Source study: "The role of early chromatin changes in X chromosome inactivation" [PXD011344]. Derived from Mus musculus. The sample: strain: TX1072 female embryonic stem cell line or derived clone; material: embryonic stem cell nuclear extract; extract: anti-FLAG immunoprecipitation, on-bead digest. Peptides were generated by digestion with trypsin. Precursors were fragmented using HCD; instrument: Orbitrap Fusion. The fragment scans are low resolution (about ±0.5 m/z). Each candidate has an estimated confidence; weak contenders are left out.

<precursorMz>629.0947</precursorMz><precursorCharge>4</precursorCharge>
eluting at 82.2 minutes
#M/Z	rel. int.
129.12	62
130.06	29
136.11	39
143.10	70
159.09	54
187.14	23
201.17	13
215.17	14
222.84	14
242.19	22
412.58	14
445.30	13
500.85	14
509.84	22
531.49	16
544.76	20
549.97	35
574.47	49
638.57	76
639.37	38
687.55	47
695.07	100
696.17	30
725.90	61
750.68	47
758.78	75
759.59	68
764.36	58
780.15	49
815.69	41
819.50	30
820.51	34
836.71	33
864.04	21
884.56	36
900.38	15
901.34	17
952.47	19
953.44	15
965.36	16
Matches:
1. LKSLEAEILQLQEELASSERAR - confident, 99%
Modified residues: none; Explained intensity: 31%; Source protein: Myosin-10 (Myh10, Q61879); Position in protein: 1682-1703; Neutral mass: 2512.350 Da; Order not fixed by the main ion series: L1-K2, S3-I8, L15-S18, E19-R22
Peaks accounted for:
- 531.49: y4
- 445.30: y8++
- 509.84: y9++
- 574.47: y10++
- 638.57: y11++
- 695.07: y12++
- 758.78: y13++
- 815.69: y14++
- 242.19: b2
- 884.56: b8